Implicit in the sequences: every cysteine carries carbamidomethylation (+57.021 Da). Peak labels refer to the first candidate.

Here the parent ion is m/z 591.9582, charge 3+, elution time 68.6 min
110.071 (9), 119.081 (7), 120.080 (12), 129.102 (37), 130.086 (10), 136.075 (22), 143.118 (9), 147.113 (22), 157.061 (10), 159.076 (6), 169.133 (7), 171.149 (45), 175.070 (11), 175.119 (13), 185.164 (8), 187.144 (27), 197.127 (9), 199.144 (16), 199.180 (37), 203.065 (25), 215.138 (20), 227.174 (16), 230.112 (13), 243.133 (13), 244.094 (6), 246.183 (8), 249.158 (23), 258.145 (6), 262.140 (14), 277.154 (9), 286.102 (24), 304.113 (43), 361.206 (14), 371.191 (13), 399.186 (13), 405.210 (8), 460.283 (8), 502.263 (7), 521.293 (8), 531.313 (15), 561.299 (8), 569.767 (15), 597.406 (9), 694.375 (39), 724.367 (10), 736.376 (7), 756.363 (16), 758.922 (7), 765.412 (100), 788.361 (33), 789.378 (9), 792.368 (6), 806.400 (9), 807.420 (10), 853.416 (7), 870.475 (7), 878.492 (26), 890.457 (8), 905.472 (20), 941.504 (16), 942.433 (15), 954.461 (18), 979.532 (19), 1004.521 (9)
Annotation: 175.119 y1 +R; 561.299 y5; 1004.521 y9; 788.361 y14^2+; 199.144 b2 +VV; 756.363 y14-CH4SO^2+; 171.149 a2; 110.071 immonium H
First choice: VVSEAM(+15.99)HGCIISDALR
Chance of being right: 65%
Other contenders: KEQKNCPFSFFDVK (5%)
Probable second peptide in the scan: SDTIAYAVVDK, 2+, precursor 591.31. Ions: 147.113 y1; 203.065 b2; 262.140 y2; 304.113 b3; 361.206 y3; 531.313 y5; 694.375 y6; 765.412 y7; 878.492 y8

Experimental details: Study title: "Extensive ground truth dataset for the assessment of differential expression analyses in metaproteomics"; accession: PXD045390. Proteolysis was carried out with trypsin. Spectra from Orbitrap Exploris 480, fragmentation method HCD.